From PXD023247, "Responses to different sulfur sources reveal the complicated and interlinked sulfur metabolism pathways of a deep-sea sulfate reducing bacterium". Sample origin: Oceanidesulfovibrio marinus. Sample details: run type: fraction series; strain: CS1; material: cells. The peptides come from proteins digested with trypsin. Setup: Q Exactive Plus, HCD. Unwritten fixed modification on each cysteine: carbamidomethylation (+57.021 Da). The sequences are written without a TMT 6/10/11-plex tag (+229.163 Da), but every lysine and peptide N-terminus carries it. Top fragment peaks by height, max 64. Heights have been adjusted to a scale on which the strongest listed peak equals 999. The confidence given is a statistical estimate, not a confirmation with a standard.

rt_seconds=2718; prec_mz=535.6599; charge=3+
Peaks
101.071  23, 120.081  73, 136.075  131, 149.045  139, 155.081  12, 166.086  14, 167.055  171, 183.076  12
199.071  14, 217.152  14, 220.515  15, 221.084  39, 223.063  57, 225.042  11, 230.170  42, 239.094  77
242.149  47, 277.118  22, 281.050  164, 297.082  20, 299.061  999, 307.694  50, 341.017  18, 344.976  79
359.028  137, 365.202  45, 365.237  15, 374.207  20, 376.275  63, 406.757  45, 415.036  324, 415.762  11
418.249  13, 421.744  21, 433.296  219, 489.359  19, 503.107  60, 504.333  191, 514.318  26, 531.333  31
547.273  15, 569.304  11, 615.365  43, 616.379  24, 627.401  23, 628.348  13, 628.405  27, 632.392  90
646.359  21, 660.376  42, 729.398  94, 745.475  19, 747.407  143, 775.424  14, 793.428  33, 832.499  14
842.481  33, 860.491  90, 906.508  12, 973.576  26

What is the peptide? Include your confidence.
STIESILQAGK
ID confidence: 0.99

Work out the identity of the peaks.
immonium Q 101.071; y2++ 217.152; tag ion 230.170; y1 376.275; b2 418.249; y2 433.296; y3 504.333; b3 531.333; y4-NH3 615.365; y4 632.392; b4 660.376; b5-H2O 729.398; y5 745.475; b5 747.407; a6 832.499; b6-H2O 842.481; b6 860.491; b7 973.576

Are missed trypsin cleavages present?
No site was missed.